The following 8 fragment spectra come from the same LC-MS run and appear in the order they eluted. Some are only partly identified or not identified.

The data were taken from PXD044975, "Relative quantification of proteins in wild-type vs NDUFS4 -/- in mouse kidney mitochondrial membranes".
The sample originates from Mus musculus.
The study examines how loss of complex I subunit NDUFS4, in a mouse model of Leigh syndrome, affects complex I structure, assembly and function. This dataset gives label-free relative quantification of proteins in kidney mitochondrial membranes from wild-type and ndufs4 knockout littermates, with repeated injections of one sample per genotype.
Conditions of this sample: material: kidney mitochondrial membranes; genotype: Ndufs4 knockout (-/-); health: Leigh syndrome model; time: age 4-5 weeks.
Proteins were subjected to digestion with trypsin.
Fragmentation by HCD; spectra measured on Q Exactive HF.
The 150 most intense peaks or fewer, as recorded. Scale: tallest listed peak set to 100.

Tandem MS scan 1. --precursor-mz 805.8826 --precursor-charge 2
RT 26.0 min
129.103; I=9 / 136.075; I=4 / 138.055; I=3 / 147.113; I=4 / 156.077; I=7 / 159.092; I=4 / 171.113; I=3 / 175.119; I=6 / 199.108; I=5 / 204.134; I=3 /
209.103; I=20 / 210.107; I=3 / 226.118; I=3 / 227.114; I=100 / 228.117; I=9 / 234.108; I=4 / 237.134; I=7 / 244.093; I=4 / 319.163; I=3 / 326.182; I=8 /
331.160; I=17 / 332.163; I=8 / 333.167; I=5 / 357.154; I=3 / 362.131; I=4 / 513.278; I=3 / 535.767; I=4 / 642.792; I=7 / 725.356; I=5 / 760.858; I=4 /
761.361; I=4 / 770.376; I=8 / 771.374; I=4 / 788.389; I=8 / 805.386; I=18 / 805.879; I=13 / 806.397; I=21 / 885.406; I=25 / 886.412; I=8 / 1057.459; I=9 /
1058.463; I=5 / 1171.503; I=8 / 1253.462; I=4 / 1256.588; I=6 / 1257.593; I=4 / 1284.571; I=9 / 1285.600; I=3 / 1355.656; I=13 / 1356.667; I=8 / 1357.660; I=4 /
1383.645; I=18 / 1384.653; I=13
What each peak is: -
Best candidate: no confident match

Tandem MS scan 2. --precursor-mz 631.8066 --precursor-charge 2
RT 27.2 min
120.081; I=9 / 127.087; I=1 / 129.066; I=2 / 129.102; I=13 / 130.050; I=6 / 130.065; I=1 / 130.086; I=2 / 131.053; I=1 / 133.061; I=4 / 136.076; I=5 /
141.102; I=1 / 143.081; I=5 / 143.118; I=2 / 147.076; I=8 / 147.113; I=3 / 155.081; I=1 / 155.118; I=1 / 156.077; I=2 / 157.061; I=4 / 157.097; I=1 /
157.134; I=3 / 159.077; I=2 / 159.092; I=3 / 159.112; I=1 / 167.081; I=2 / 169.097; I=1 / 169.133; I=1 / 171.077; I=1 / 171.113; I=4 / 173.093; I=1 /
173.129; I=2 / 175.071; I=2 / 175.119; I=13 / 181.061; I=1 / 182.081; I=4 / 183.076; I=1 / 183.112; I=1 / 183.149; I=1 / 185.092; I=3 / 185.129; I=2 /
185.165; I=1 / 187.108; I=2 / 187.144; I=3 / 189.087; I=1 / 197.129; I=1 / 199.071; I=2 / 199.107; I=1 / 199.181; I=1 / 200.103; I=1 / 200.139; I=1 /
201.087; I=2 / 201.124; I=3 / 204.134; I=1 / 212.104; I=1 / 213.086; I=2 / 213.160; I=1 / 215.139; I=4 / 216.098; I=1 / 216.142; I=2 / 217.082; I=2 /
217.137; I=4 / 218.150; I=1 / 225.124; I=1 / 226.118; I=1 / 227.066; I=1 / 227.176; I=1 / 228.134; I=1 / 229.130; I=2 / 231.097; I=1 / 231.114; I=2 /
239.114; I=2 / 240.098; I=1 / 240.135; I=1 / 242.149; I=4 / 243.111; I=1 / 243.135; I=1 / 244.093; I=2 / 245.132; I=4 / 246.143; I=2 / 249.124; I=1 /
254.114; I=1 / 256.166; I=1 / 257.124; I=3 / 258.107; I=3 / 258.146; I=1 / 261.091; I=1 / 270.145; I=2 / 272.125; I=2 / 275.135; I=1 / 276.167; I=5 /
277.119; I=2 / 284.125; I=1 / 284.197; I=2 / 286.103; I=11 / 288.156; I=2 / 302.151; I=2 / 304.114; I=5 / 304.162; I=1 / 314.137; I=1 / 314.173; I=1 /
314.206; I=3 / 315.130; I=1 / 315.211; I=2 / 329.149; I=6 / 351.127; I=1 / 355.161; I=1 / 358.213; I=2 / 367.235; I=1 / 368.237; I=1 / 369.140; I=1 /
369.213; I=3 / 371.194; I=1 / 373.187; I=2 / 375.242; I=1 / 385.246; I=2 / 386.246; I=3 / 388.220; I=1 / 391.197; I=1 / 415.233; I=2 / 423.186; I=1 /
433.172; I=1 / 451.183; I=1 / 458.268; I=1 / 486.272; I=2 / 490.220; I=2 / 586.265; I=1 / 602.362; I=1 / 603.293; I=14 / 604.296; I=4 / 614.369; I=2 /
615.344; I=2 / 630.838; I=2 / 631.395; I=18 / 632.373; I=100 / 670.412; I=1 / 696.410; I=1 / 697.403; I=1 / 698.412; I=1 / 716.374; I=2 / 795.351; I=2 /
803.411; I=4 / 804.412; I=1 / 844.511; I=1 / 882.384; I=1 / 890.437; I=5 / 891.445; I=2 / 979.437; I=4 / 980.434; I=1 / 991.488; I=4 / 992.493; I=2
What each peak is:
143.081: b(2)
175.119: y(1)
254.114: b(3)-18
272.125: b(3)
304.162: y(2)
355.161: b(4)-18
586.265: y(5)-17
603.293: y(5)
604.296: y(5) iso1
716.374: y(6)
803.411: y(7)
804.412: y(7) iso1
890.437: y(8)
891.445: y(8) iso1
991.488: y(9)
992.493: y(9) iso1
Best candidate: AAETSSIPAMER
P(correct): 99%
PTMs: none
Precursor error: +1.1 ppm
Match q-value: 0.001

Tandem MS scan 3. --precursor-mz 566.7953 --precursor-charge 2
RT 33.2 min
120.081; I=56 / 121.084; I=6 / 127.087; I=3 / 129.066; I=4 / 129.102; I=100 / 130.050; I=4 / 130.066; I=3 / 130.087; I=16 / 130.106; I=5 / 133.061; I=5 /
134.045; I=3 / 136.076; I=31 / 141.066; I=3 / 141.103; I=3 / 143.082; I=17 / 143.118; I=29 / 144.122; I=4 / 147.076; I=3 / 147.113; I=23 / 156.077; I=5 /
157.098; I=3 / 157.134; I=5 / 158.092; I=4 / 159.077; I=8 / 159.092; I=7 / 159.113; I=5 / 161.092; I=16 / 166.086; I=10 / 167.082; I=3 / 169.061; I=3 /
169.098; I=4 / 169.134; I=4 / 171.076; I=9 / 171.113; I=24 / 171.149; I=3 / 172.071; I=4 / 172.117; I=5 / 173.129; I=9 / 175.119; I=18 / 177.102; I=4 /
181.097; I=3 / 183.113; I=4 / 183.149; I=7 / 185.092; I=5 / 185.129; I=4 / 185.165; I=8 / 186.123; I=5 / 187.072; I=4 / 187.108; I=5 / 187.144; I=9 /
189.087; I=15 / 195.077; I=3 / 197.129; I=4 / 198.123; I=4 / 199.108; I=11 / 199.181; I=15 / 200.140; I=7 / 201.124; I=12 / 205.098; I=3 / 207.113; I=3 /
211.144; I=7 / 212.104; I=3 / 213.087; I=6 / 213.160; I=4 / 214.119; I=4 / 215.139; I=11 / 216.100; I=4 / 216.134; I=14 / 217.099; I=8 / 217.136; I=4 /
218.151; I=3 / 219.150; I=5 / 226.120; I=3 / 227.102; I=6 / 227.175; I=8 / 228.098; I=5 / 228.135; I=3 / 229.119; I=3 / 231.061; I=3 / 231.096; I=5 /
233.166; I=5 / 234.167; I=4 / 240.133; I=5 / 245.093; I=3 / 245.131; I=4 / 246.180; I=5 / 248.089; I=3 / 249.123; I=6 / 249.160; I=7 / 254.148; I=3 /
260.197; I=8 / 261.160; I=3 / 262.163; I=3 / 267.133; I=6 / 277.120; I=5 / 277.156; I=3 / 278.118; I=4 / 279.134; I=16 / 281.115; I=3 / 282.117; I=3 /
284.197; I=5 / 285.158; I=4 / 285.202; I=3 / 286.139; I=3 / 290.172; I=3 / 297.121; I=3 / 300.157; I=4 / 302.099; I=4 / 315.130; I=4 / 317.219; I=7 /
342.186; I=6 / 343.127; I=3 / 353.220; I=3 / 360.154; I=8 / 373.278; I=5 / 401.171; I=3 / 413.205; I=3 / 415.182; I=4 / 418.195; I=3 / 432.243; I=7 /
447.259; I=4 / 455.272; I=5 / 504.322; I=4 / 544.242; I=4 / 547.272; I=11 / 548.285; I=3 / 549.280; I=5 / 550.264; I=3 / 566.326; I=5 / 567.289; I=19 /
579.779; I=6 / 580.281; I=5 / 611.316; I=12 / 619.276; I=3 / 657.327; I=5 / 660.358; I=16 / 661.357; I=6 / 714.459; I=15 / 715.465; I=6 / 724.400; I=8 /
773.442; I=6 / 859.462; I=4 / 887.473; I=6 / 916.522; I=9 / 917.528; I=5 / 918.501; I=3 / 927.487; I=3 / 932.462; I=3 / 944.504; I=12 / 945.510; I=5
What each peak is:
129.102: y(1)-18
130.087: y(1)-17
147.113: y(1)
161.092: a(2)
171.076: b(2)-18
189.087: b(2)
228.098: b(3)-18
246.180: y(2)
317.219: y(3)
343.127: b(4)-17
360.154: b(4)
432.243: y(4)
547.272: y(5)
660.358: y(6)
661.357: y(6) iso1
773.442: y(7)
887.473: y(8)
927.487: y(9)-17
944.504: y(9)
945.510: y(9) iso1
Best candidate: STGNLLDDAVK
P(correct): 99%
PTMs: none
Precursor error: -1.0 ppm
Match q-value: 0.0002
Probable co-eluting peptide: SKSDPIMLLK, charge 2, m/z 566.33; its peaks: b(2) 216.134, y(2) 260.197, y(3) 373.278, b(4) 418.195, y(4) 504.322, y(6) 714.459, y(8) 916.522

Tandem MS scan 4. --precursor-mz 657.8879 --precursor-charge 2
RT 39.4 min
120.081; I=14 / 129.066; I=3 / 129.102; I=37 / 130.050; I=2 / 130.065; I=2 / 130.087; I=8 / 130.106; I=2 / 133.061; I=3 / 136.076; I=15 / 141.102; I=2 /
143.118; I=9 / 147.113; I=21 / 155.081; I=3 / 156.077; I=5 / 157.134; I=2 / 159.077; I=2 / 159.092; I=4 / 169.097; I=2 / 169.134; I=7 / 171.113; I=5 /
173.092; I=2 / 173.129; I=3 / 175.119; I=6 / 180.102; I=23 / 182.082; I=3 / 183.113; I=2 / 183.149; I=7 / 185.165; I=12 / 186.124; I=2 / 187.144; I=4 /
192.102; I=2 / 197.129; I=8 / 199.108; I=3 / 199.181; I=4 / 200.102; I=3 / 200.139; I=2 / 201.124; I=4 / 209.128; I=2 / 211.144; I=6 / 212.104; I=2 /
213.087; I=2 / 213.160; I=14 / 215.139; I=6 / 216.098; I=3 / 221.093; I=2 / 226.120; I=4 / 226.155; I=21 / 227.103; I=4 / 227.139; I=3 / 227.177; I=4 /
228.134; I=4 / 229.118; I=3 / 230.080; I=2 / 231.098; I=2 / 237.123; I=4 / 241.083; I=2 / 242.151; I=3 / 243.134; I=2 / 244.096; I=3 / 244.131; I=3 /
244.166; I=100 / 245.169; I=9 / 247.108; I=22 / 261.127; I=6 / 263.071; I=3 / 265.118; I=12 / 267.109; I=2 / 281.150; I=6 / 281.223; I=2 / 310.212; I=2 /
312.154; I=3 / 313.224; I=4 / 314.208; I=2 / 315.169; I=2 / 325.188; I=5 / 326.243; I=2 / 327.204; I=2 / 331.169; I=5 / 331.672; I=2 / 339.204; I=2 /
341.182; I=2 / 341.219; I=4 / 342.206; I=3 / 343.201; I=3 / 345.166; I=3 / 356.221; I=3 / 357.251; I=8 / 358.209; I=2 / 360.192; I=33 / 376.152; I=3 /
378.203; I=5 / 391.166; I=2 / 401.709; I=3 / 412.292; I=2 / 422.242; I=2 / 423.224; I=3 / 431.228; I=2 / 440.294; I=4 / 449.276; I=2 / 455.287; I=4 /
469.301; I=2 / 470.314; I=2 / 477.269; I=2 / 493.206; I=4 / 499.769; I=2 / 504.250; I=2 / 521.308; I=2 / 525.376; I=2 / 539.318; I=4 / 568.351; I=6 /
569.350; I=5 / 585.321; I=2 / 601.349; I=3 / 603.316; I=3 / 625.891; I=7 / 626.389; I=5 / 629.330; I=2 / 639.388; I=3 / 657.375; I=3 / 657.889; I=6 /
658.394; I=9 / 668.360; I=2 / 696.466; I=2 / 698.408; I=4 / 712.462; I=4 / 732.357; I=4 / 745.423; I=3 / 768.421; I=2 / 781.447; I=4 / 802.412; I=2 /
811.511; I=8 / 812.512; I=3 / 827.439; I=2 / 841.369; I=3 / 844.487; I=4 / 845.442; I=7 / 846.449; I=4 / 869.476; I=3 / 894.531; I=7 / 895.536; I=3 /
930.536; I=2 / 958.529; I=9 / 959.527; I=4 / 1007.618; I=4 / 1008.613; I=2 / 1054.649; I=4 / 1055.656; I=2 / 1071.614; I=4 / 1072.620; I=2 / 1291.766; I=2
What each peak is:
129.102: y(1)-18
130.087: y(1)-17
147.113: y(1)
197.129: b(2)-64
226.155: y(2)-18
227.139: y(2)-17
244.166: y(2)
245.169: y(2) iso1
261.127: b(2)
312.154: b(3)-64
357.251: y(3)
376.152: b(3)
391.166: int. M[+15.9949]DK
423.224: b(7)^2
455.287: int. VELL
469.301: int. ELLL
470.314: y(8)^2
504.250: b(4)
539.318: b(5)-64
569.350: y(10)-64^2
601.349: y(10)^2
603.316: b(5)
625.891: precursor-64^2
626.389: precursor-64^2 iso1
657.889: precursor^2
658.394: precursor^2 iso1
668.360: b(6)-64
712.462: y(6)
732.357: b(6)
781.447: b(7)-64
827.439: b(7)-18
845.442: b(7)
846.449: b(7) iso1
894.531: b(8)-64
895.536: b(8)-64 iso1
930.536: a(8)
958.529: b(8)
959.527: b(8) iso1
1007.618: b(9)-64
1008.613: b(9)-64 iso1
1054.649: y(9)
1055.656: y(9) iso1
1071.614: b(9)
1072.620: b(9) iso1
Best candidate: LM[+15.9949]DKVELLLPK
P(correct): 99%
PTMs: oxidation on M2
Precursor error: -1.2 ppm
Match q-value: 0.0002

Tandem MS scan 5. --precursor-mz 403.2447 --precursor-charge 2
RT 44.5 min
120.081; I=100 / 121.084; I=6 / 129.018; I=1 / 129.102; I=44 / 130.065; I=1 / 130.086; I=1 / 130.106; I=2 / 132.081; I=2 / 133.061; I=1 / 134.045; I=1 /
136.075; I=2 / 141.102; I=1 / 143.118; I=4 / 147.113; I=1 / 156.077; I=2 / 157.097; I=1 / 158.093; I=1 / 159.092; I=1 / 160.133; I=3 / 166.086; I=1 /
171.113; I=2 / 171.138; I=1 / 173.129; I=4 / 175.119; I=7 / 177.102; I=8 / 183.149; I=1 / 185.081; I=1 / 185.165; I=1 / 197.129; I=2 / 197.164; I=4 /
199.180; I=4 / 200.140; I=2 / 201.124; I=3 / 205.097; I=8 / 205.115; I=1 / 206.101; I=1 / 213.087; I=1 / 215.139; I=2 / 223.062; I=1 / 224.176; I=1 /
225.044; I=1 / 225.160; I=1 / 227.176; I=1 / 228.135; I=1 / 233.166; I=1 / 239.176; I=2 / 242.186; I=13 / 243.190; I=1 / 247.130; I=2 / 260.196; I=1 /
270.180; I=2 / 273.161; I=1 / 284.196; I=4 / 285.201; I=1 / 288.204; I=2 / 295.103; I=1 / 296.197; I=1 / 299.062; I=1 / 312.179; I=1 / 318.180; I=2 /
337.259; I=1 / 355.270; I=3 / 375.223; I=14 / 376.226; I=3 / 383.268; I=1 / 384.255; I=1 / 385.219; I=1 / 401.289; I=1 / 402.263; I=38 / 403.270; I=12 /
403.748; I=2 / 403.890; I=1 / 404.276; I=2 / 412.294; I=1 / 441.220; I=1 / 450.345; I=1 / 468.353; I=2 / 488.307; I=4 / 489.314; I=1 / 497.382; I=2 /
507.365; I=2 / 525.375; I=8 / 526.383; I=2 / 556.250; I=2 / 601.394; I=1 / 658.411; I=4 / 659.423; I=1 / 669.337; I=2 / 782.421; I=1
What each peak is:
120.081: imm(F)
121.084: imm(F) iso1
129.102: y(1)-18
130.086: y(1)-17
130.106: y(1)-18 iso1
143.118: int. GL-28
147.113: y(1)
171.113: int. GL
177.102: a(2)
199.180: int. LI-28
205.097: b(2)
206.101: b(2) iso1
227.176: int. LI
284.196: int. GLI
285.201: int. GLI iso1
318.180: b(3)
375.223: y(3)
376.226: y(3) iso1
488.307: y(4)
489.314: y(4) iso1
601.394: y(5)
658.411: y(6)
Best candidate: FGLILDK
P(correct): 75%

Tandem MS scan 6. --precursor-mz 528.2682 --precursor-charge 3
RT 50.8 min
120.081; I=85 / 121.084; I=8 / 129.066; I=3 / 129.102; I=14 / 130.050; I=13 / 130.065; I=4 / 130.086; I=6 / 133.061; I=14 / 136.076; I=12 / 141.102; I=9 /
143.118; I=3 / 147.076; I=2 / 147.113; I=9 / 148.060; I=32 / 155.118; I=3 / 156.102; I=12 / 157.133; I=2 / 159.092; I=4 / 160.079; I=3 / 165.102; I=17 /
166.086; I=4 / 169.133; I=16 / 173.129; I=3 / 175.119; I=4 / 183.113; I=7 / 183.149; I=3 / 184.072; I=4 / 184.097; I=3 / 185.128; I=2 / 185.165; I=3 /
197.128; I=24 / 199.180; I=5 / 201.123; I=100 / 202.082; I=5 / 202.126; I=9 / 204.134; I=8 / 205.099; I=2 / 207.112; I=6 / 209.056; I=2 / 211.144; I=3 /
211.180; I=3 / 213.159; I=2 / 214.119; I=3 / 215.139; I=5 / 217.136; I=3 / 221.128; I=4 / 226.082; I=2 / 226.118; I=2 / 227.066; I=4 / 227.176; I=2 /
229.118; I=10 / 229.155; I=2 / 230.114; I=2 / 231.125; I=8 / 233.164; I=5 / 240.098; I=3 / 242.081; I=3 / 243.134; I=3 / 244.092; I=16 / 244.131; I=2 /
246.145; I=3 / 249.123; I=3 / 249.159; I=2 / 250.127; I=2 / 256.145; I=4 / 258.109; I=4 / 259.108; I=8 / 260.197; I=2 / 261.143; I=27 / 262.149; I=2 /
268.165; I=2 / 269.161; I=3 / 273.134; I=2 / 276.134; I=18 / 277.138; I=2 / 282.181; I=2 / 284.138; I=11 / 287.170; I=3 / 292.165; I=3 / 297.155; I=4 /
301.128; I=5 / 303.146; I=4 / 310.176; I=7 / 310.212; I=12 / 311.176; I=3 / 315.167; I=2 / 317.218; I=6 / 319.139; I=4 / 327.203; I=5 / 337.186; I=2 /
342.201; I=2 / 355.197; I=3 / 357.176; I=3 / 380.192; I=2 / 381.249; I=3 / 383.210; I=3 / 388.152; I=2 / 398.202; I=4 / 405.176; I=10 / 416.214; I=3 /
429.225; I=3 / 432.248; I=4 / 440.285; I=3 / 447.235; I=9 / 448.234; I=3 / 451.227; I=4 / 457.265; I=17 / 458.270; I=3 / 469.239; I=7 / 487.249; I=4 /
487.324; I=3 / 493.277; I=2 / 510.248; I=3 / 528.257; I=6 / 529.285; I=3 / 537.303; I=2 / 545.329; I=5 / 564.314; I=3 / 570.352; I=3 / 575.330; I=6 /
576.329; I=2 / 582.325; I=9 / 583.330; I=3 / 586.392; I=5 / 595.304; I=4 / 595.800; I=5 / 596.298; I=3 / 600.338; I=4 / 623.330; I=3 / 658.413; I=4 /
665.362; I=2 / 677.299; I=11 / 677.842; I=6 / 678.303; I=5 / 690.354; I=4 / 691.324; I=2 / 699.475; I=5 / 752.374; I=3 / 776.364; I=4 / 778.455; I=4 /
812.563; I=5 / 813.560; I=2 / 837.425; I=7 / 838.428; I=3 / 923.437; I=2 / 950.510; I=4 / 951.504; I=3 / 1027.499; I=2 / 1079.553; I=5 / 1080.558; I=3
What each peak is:
120.081: imm(F)
121.084: imm(F) iso1
129.102: y(1)-18
130.086: y(1)-17
136.076: imm(Y)
147.076: y(2)-17^2
147.113: y(1)
201.123: a(2)
202.126: a(2) iso1
229.118: b(2)
292.165: y(2)-18
310.176: y(2)
405.176: int. FQE
429.225: y(3)-18
447.235: y(3)
528.257: int. FDKH
575.330: y(4)
576.329: y(4) iso1
595.304: y(9)-18^2
595.800: y(9)-17^2
596.298: y(9)-17^2 iso1
677.842: y(10)^2
690.354: y(5)
837.425: y(6)
838.428: y(6) iso1
950.510: y(7)
1079.553: y(8)
1080.558: y(8) iso1
Best candidate: DIFQEIFDKHYK
P(correct): 99%
PTMs: none
Precursor error: +0.0 ppm
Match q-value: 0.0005
Probable co-eluting peptide: DQLIVNLLK, charge 2, m/z 528.33; its peaks: b(2) 244.092, y(2) 260.197, b(3) 357.176, y(4) 487.324, y(5) 586.392, y(6) 699.475, y(7) 812.563

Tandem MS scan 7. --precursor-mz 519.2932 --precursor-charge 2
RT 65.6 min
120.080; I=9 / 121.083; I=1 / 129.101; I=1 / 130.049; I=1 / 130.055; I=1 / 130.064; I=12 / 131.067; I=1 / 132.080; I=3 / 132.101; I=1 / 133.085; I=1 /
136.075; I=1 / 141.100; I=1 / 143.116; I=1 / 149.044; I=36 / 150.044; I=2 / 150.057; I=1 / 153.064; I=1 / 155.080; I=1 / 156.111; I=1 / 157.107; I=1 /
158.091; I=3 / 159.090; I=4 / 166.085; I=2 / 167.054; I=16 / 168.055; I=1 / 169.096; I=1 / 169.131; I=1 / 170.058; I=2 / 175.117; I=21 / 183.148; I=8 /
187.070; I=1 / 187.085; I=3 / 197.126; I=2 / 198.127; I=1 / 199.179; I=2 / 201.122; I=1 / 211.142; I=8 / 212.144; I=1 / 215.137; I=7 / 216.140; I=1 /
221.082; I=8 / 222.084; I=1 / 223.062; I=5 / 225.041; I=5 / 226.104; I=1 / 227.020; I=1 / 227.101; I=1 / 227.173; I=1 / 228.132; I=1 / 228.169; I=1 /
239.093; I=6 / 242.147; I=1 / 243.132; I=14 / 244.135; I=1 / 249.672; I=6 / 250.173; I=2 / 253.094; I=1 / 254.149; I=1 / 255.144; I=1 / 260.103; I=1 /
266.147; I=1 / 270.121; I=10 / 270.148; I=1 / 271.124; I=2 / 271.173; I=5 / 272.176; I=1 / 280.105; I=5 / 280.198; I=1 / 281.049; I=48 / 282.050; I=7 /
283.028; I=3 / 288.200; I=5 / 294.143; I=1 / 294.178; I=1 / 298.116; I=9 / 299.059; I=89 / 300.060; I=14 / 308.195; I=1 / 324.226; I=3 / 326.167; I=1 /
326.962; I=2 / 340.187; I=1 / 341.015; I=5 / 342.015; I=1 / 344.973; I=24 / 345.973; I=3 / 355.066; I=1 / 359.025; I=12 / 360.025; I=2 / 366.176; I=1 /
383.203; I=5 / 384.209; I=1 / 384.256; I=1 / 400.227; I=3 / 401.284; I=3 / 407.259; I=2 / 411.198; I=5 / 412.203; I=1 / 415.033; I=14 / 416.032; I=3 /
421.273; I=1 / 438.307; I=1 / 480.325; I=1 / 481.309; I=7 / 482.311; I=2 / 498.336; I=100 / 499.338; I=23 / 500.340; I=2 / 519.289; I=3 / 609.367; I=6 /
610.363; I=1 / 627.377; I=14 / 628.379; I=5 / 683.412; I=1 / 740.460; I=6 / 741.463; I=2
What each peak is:
157.107: y(1)-18
158.091: y(1)-17
159.090: imm(W)
175.117: y(1)
249.672: y(4)^2
250.173: y(4)^2 iso1
270.121: a(2)
271.124: a(2) iso1
271.173: y(2)-17
272.176: y(2)-17 iso1
280.105: b(2)-18
288.200: y(2)
298.116: b(2)
324.226: int. PLL
340.187: int. LEP
383.203: a(3)
384.209: a(3) iso1
384.256: y(3)-17
401.284: y(3)
411.198: b(3)
412.203: b(3) iso1
480.325: y(4)-18
481.309: y(4)-17
482.311: y(4)-17 iso1
498.336: y(4)
499.338: y(4) iso1
500.340: y(4) iso2
519.289: precursor^2
609.367: y(5)-18
627.377: y(5)
628.379: y(5) iso1
740.460: y(6)
741.463: y(6) iso1
Best candidate: [-17.0265]-QWLEPLLR
P(correct): 99%
PTMs: cyclisation to pyroglutamate on the N-terminus
Precursor error: +1.2 ppm
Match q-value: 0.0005

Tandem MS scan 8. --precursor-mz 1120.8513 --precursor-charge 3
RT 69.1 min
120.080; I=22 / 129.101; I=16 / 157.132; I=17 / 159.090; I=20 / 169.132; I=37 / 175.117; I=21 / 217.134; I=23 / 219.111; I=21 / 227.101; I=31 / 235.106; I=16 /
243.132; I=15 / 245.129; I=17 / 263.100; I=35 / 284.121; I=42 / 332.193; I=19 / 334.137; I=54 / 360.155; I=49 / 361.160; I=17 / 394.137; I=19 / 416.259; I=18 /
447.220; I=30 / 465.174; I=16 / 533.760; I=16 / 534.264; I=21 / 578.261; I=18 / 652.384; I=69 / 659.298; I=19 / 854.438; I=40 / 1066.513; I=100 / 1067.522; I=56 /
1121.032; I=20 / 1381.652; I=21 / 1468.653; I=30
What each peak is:
120.080: imm(F)
159.090: imm(W)
175.117: y(1)
217.134: a(2)
219.111: int. FA
227.101: int. PE
235.106: int. DF-28
243.132: int. IE
245.129: b(2)
263.100: int. DF
284.121: int. PEG
332.193: int. FAI
334.137: int. DFA
360.155: b(3)
361.160: b(3) iso1
394.137: int. MDF
416.259: y(3)
447.220: int. DFAI
465.174: int. MDFA
533.760: y(9)^2
534.264: y(9)^2 iso1
578.261: b(5)
652.384: y(5)
659.298: int. PEGIFD
854.438: y(7)
1066.513: y(9)
1067.522: y(9) iso1
1381.652: y(11)
1468.653: y(12)
Best candidate: LMDFAIEEGDPEGIFDLSWEPDSDHVQLR
P(correct): 90%
PTMs: none
Precursor error: +0.8 ppm
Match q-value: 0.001